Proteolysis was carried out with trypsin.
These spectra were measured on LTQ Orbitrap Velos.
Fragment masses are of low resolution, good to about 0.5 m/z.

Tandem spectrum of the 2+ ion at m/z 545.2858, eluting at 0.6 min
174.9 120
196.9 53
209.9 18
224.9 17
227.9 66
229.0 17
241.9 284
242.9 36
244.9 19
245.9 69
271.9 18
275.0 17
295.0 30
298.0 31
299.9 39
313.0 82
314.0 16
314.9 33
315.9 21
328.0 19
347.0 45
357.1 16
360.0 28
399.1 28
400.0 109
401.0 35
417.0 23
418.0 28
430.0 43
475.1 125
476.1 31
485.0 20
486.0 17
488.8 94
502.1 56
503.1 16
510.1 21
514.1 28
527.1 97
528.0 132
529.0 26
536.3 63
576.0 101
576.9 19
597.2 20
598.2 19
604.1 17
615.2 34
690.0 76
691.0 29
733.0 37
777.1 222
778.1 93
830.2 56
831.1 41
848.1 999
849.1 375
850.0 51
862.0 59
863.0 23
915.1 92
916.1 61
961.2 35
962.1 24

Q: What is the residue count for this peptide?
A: The peptide has 11 residues.

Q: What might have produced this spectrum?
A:
1. IKASNTGAGDR | 99%

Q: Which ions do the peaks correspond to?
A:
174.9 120 y1
196.9 53 unknown
209.9 18 unknown
224.9 17 b2-NH3
227.9 66 unknown
229.0 17 unknown
241.9 284 b2
242.9 36 unknown
244.9 19 unknown
245.9 69 unknown
271.9 18 unknown
275.0 17 unknown
295.0 30 b3-H2O
298.0 31 unknown
299.9 39 unknown
313.0 82 b3
314.0 16 unknown
314.9 33 unknown
315.9 21 unknown
328.0 19 unknown
347.0 45 y3
357.1 16 unknown
360.0 28 unknown
399.1 28 unknown
400.0 109 b4
401.0 35 unknown
417.0 23 unknown
418.0 28 y4
430.0 43 unknown
475.1 125 y5
476.1 31 y5 M+1
485.0 20 unknown
486.0 17 unknown
488.8 94 y10²⁺
502.1 56 unknown
503.1 16 unknown
510.1 21 unknown
514.1 28 b5
527.1 97 unknown
528.0 132 unknown
529.0 26 unknown
536.3 63 unknown
576.0 101 y6
576.9 19 y6 M+1
597.2 20 unknown
598.2 19 unknown
604.1 17 unknown
615.2 34 b6
690.0 76 y7
691.0 29 y7 M+1
733.0 37 unknown
777.1 222 y8
778.1 93 y8 M+1
830.2 56 y9-H2O
831.1 41 unknown
848.1 999 y9
849.1 375 y9 M+1
850.0 51 unknown
862.0 59 unknown
863.0 23 unknown
915.1 92 b10
916.1 61 b10 M+1
961.2 35 unknown
962.1 24 unknown

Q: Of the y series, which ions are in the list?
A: y1, y3, y4, y5, y6, y7, y8, y9 and y10.

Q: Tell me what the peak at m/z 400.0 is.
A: m/z 400.0, ion b4, the first 4 residues (IKAS), charge 1+.